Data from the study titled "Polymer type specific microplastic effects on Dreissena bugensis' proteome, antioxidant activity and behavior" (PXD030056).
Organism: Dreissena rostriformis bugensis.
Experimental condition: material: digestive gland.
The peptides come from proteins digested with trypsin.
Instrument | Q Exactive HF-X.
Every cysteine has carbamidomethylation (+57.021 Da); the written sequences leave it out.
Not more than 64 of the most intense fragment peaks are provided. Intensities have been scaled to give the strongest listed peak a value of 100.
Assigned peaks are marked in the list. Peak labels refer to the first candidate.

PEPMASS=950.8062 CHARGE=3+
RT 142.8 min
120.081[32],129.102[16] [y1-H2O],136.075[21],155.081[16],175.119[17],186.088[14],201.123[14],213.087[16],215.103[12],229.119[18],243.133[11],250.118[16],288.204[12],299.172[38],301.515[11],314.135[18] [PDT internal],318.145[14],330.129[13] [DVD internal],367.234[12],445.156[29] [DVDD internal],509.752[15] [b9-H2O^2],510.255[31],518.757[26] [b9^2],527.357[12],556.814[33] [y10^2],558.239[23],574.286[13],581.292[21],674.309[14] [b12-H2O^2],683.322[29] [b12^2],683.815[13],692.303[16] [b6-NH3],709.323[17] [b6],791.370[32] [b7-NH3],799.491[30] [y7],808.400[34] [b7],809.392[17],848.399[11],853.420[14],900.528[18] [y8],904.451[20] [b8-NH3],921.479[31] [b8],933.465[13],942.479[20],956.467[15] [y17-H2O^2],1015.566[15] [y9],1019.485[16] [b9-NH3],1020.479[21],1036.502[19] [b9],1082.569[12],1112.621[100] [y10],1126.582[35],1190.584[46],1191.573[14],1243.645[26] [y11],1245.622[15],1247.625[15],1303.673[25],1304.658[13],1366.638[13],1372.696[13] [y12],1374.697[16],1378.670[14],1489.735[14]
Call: QESHQVVIDVDDLEMPDTPESLLLK
Assignment confidence: probable
Mods: none | Chemical formula: C123H200N30O45S | Precursor error: -1.3 ppm | Intensity explained: 45% | Cleavages seen: 11 of 24 | Measured neutral mass: 2849.397 Da